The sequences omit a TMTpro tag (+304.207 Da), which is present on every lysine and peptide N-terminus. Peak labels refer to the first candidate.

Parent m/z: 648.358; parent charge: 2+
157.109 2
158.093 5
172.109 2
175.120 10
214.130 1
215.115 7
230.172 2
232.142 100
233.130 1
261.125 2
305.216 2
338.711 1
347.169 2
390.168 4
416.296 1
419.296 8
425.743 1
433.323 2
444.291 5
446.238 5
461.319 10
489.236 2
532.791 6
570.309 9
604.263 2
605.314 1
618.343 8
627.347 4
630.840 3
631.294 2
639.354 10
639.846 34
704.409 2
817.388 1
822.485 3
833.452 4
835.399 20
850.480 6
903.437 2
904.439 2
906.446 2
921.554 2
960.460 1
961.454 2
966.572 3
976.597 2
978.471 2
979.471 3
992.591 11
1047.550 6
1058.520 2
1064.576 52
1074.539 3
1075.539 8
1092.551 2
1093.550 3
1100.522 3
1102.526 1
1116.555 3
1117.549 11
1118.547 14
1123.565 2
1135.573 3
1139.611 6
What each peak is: y1 at 175.12, y2 at 232.14, y3 at 347.17, y4 at 446.24, y7 at 835.40, b1 at 461.32, b4 at 850.48, b4++ at 425.74, b6 at 1064.58, b6++ at 532.79, y1-H2O at 157.11, y1-NH3 at 158.09, y2-H2O at 214.13, y2-NH3 at 215.12, y7-H2O at 817.39, b3-NH3 at 704.41, b4-NH3 at 833.45, b6-NH3 at 1047.55, a1 at 433.32, a4 at 822.49, precursor-H2O++ at 639.35, precursor-NH3++ at 639.85, int(PY-CO) at 233.13, int(PY) at 261.13, int(PYE) at 390.17, int(PYEV) at 489.24, int(PYEVD) at 604.26, intact tag at 305.22
Possible sequences: {"RPYEVDGR": "99%"}
Mods: only the fixed ones
Calculated mass: 1294.6954 Da
Explained intensity: 69%
Bond coverage: 5 of 7
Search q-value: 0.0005
Protein: Scaffold attachment factor B1 (Safb, D3YXK2)
Residues: 733-740
Organism: Mus musculus

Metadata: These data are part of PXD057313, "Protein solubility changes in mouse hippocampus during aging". The sample was taken from Mus musculus. Protease used: trypsin. Mass spectrometer Orbitrap Exploris 480, fragmentation HCD.